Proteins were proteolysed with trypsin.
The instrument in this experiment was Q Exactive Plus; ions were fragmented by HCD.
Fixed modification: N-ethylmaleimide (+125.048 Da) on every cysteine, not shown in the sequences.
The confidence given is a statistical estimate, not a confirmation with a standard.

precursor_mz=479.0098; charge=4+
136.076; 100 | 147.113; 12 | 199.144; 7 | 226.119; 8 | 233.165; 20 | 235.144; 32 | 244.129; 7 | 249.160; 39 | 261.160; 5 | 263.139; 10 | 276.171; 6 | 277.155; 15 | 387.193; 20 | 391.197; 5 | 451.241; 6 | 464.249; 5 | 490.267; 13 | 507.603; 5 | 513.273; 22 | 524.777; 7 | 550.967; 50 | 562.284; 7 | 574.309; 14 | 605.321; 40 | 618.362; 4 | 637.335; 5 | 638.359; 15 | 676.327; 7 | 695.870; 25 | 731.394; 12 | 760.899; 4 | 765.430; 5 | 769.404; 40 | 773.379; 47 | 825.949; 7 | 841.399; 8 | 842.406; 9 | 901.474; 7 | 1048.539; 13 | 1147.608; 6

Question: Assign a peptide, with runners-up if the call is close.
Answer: {"VYLFDKVFKPNASQEK": "99%"}

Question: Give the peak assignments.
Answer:
- 147.113: y1
- 562.284: y5
- 676.327: y6
- 773.379: y7
- 387.193: y7++
- 901.474: y8
- 451.241: y8++
- 1048.539: y9
- 524.777: y9++
- 1147.608: y10
- 574.309: y10++
- 638.359: y11++
- 695.870: y12++
- 464.249: y12+++
- 769.404: y13++
- 513.273: y13+++
- 825.949: y14++
- 550.967: y14+++
- 605.321: y15+++
- 263.139: b2
- 760.899: y13-NH3++
- 235.144: a2
- 233.165: int. LF-CO
- 244.129: int. DK
- 249.160: int. YL-CO
- 261.160: int. LF
- 276.171: int. FK
- 277.155: int. YL
- 391.197: int. FDK
- 490.267: int. FDKV
- 136.076: imm Y

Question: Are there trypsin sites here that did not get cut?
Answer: 1, after K6.

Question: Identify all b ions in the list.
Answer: b2.

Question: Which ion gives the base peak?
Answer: That peak, m/z 136.076, is imm Y: the immonium ion of tyrosine.

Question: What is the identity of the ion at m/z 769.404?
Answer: The identity of the m/z 769.404 peak is y13++: the last 13 residues (FDKVFKPNASQEK), charge 2+.